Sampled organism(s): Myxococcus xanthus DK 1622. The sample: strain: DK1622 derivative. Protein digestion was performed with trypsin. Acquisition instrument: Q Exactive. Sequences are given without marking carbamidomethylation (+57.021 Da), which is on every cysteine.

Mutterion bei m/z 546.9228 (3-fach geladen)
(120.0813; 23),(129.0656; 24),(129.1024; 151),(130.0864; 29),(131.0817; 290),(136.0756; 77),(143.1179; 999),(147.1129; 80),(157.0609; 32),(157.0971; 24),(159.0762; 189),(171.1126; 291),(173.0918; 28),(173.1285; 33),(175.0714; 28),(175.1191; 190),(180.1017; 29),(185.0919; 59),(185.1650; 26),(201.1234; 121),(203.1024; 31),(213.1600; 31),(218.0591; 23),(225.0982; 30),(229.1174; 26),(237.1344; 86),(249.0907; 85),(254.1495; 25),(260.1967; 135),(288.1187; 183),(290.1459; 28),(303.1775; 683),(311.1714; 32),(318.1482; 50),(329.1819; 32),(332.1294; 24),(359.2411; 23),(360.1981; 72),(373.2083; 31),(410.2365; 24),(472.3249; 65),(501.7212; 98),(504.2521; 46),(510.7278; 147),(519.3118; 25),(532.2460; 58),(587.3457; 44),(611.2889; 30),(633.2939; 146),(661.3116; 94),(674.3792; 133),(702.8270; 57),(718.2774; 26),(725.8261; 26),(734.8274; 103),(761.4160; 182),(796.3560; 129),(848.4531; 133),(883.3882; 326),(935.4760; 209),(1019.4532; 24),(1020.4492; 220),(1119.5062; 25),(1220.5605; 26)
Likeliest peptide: GLM[Oxidation]TTVHSYTNDQR
Confidence: very strong
PTMs: oxidation on M3 | Chemical formula: C67H107N21O25S | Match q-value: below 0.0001 | Precursor neutral mass: 1637.747 Da | Residues whose order the peaks leave open: G1-L2
Interpreted peaks: [(136.0756, "Y immonium"), (143.1179, "a2"), (171.1126, "b2"), (173.1285, "TV-28 internal"), (175.1191, "y1"), (185.0919, "TT-18 internal"), (201.1234, "TV internal"), (203.1024, "TT internal"), (225.0982, "HS internal"), (237.1344, "VH internal"), (249.0907, "M[Oxidation]T internal"), (254.1495, "b3-64"), (303.1775, "y2"), (318.1482, "b3"), (501.7212, "y8-18^2"), (510.7278, "y8^2"), (532.2460, "y4"), (611.2889, "b11^2"), (633.2939, "y5"), (661.3116, "y11^2"), (702.8270, "y12-64^2"), (725.8261, "y12-18^2"), (734.8274, "y12^2"), (796.3560, "y6"), (883.3882, "y7"), (1020.4492, "y8"), (1119.5062, "y9"), (1220.5605, "y10")]
Likely co-fragmented peptide: SASSSSDILAR/2 at m/z 547.28, with b2 159.0762, y3 359.2411, y4 472.3249, y6 674.3792, y7 761.4160, y9 935.4760